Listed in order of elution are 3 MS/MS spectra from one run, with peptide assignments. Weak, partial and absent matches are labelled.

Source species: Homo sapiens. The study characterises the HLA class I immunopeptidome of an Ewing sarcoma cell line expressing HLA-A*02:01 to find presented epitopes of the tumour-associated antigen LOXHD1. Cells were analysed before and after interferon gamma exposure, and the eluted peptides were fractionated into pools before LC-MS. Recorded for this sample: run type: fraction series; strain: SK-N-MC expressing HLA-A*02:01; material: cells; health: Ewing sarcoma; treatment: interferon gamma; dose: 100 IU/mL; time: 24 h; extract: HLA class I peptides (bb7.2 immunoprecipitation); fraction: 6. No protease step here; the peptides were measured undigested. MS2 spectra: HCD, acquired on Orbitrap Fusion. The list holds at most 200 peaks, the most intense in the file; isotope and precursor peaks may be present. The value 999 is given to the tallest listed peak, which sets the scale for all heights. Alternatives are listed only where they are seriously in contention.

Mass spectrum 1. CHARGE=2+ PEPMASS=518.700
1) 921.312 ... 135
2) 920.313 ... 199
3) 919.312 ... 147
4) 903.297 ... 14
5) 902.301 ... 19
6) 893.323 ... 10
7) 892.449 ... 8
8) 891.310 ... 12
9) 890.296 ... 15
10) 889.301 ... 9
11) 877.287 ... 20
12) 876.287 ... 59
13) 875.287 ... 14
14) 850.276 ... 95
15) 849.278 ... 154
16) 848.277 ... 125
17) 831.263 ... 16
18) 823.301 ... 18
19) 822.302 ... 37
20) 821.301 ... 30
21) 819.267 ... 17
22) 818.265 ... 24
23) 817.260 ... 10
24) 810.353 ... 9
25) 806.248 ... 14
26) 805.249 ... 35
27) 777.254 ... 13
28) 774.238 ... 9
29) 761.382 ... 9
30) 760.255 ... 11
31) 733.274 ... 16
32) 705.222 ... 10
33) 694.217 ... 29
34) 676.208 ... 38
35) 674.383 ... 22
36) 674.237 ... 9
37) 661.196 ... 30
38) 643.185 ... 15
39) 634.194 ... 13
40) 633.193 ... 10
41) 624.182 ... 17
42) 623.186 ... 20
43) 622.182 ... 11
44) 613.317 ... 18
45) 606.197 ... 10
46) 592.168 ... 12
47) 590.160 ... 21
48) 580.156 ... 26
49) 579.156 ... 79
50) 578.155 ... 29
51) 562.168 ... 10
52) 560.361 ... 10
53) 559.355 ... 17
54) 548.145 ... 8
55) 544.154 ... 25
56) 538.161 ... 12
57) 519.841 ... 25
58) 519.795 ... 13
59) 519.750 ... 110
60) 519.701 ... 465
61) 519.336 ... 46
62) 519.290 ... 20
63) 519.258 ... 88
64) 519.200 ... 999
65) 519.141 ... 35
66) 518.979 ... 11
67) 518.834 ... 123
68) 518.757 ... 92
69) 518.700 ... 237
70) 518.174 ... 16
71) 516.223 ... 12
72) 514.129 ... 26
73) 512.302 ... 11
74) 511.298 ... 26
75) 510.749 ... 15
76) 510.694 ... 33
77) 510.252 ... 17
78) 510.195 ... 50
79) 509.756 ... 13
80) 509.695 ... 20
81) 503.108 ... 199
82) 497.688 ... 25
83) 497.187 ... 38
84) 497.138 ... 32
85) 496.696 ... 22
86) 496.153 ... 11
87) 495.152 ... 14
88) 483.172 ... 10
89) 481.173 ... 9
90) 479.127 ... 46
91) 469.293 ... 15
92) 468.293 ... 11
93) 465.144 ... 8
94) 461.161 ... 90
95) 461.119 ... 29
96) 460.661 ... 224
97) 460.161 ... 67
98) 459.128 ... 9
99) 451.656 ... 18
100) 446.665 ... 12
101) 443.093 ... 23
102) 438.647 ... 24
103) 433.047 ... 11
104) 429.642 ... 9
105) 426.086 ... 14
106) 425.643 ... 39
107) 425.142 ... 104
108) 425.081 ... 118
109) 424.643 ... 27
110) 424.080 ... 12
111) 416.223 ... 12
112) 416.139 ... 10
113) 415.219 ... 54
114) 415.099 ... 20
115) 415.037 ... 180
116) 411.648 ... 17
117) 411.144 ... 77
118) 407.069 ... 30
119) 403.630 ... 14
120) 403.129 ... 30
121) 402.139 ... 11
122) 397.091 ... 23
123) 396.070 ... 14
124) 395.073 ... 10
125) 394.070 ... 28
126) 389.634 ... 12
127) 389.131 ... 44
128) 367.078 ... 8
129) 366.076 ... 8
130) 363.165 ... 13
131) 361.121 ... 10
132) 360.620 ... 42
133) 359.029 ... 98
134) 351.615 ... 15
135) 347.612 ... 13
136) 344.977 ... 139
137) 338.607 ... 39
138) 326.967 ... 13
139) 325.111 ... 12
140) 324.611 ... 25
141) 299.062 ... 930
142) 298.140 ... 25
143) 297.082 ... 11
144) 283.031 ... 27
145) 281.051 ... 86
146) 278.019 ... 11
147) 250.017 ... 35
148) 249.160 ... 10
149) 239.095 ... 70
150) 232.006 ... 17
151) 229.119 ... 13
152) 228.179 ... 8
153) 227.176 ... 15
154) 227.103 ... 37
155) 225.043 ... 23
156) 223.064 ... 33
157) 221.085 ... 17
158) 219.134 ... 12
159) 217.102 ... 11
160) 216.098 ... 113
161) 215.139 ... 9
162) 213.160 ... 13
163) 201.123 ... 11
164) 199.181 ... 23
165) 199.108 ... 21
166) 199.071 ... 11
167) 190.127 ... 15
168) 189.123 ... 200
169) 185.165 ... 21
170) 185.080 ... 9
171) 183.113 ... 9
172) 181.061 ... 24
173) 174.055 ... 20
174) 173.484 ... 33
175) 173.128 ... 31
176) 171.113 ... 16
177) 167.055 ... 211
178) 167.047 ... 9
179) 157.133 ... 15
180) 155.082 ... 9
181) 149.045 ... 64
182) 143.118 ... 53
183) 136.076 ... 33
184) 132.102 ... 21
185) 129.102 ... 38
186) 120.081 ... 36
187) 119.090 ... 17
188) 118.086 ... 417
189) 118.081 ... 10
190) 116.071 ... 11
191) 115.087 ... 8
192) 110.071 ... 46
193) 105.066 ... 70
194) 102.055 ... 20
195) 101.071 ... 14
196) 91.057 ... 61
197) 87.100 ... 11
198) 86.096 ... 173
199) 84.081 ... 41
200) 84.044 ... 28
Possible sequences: unidentified

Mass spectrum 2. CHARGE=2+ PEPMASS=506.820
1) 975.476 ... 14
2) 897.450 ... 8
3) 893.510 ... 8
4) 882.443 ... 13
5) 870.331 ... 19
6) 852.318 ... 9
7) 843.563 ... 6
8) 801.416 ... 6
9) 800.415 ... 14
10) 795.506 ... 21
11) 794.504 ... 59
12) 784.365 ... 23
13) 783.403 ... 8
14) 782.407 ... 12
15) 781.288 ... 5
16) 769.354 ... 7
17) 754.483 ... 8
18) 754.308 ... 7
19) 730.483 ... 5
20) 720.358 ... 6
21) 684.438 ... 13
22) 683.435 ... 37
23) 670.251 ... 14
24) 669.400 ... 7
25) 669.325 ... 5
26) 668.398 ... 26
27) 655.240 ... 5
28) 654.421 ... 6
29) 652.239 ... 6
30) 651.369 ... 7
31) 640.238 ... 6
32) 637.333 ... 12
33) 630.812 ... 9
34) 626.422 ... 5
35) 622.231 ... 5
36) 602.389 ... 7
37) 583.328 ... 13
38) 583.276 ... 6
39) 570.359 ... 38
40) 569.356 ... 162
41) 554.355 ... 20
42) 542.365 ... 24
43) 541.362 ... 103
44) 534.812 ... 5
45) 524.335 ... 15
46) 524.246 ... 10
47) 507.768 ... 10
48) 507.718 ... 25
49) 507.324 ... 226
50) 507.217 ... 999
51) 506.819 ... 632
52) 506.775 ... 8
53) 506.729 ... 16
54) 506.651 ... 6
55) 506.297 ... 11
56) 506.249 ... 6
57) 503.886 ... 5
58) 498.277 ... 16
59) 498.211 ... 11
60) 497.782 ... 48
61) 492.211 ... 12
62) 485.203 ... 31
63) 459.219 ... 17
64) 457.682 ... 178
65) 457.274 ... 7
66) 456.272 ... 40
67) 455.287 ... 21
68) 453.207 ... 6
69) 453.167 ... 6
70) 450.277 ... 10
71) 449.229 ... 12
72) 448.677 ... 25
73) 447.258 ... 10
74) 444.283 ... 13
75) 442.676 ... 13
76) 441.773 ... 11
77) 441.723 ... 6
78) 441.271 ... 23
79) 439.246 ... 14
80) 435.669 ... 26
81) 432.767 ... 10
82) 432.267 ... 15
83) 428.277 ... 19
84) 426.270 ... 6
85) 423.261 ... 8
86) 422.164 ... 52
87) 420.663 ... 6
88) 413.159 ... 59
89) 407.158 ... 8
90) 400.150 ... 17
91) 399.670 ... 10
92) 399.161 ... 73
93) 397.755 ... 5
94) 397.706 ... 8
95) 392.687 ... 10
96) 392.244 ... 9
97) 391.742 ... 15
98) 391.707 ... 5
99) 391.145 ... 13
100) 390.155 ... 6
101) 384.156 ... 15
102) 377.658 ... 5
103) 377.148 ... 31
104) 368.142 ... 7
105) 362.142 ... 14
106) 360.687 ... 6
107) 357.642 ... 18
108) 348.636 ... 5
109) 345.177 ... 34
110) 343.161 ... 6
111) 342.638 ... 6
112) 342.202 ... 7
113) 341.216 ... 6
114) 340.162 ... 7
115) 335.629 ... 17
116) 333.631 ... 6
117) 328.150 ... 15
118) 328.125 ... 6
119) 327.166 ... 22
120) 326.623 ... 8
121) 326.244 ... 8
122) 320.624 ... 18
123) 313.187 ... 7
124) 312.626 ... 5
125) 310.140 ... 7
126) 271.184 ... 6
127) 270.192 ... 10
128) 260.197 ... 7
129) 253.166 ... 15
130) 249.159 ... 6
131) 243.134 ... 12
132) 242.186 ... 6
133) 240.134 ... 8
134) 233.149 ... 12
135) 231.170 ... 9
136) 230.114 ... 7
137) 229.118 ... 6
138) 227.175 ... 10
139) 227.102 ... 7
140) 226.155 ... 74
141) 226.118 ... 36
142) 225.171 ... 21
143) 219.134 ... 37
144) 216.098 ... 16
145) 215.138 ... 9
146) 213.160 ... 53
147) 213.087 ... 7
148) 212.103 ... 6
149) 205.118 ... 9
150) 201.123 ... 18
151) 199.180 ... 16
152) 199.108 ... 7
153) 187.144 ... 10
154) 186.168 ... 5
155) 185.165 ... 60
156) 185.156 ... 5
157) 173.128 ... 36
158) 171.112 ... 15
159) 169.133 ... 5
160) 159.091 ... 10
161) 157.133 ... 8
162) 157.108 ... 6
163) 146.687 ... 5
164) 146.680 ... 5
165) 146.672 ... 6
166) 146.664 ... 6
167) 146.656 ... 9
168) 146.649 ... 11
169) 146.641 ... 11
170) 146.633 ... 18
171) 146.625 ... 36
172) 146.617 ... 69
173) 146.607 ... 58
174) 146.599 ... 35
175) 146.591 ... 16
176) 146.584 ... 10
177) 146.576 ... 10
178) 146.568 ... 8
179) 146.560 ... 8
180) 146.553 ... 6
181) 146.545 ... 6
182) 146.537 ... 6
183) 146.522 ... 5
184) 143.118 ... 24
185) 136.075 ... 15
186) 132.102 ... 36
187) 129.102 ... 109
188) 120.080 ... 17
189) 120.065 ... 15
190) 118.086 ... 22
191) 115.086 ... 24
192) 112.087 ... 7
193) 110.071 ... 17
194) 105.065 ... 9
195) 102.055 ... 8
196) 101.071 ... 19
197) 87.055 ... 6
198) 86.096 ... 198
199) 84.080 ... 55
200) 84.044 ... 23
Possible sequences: {"RLWLPKSL": "80%"}
Matched peaks: parent++ (506.819), parent++ isotope (507.324), imm(L/I) (86.096), b4 (569.356), a4 (541.362), b6 (794.504), imm(K-NH3) (84.080), b3 (456.272), b4 isotope (570.359), y2 (219.134), y1 (132.102), a4 isotope (542.365), b7++ (441.271), b6 isotope (795.506), a3 (428.277), y2-H2O (201.123), b7-H2O++ (432.267), b2-NH3 (253.166), b3-NH3 (439.246), y4 (444.283), b7++ isotope (441.773), imm(W) (159.091), b2 (270.192), b7-H2O++ isotope (432.767), int. PKS (313.187), imm(R-NH3) (112.087), b3 isotope (457.274), y4-H2O (426.270), b6++ (397.755)
Probably co-isolated: VLIEVNPQT/2 at m/z 506.79, with y1 (120.065), b2 (213.160), b3 (326.244), y3 (345.177), b4 (455.287), y4 (459.219), b5 (554.355), b6 (668.398), y7 (800.415), b8 (893.510)

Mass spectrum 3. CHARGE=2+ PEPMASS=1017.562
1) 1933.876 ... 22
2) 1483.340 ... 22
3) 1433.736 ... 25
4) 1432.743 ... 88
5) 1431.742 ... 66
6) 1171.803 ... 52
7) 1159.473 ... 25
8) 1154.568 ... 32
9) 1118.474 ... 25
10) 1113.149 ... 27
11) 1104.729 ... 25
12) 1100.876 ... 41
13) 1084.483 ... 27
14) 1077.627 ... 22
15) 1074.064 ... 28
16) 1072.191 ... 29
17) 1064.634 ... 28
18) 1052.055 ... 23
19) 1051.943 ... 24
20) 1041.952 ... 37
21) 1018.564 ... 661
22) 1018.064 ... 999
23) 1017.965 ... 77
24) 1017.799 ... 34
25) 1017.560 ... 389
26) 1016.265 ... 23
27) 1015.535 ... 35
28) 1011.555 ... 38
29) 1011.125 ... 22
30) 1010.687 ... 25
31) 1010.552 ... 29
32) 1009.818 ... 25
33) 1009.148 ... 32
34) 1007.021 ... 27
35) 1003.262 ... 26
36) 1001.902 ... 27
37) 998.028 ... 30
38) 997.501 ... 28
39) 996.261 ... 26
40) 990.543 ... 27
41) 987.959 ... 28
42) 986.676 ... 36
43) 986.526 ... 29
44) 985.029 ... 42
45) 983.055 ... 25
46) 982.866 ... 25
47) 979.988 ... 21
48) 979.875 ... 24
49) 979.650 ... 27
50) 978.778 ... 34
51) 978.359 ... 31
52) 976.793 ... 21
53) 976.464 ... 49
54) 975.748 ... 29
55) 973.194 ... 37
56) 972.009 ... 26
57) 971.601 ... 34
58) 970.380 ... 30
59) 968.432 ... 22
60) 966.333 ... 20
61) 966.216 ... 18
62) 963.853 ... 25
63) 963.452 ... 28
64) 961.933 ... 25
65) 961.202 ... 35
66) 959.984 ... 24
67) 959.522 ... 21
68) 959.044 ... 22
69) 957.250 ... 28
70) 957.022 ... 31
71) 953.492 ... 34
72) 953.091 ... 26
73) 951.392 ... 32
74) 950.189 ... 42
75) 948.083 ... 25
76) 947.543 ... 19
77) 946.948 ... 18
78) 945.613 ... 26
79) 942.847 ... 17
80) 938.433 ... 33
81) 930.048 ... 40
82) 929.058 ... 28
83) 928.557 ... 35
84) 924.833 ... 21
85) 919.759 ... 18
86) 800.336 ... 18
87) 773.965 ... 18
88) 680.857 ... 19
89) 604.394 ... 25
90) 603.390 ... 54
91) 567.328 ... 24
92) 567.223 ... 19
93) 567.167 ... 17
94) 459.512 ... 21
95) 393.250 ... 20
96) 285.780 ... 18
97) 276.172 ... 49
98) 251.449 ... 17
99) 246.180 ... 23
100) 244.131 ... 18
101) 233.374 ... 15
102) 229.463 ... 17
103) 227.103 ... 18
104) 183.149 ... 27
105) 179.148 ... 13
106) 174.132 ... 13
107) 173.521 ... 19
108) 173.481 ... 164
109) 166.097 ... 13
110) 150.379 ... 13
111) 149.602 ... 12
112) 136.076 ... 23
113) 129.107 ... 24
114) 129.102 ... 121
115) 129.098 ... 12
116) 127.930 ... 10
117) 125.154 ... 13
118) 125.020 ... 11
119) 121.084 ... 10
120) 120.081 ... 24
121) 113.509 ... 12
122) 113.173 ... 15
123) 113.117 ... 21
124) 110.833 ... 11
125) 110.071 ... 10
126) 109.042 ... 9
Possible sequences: unassigned